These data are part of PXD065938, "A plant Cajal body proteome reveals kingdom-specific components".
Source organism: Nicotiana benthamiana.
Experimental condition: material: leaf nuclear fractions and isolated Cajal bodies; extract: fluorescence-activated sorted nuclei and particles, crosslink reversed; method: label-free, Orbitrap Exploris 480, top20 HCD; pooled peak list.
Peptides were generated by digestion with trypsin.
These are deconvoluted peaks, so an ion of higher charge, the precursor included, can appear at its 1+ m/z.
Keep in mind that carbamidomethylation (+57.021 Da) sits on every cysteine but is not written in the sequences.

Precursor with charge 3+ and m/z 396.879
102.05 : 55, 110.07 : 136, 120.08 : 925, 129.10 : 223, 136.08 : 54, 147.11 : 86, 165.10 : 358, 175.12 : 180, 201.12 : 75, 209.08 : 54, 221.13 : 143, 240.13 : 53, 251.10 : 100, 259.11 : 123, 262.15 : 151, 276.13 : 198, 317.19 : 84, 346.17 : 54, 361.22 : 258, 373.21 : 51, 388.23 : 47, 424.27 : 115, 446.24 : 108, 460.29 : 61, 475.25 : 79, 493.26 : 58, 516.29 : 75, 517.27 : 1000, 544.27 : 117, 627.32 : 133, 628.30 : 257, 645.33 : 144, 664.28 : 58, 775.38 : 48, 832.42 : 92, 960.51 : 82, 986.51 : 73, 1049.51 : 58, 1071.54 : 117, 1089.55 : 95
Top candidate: VEKEENVVSR, probability 0.99
Intensity explained: 19%
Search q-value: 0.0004
Annotation:
| m/z | ion |
|---|---|
| 102.05 | immonium E |
| 175.12 | y1+ |
| 201.12 | a2+ |
| 262.15 | y2+ |
| 361.22 | y3+ |
| 460.29 | y4+ |
| 832.42 | y7+ |
| 960.51 | y8+ |
| 1071.54 | y9-H2O+ |
| 1089.55 | y9+ |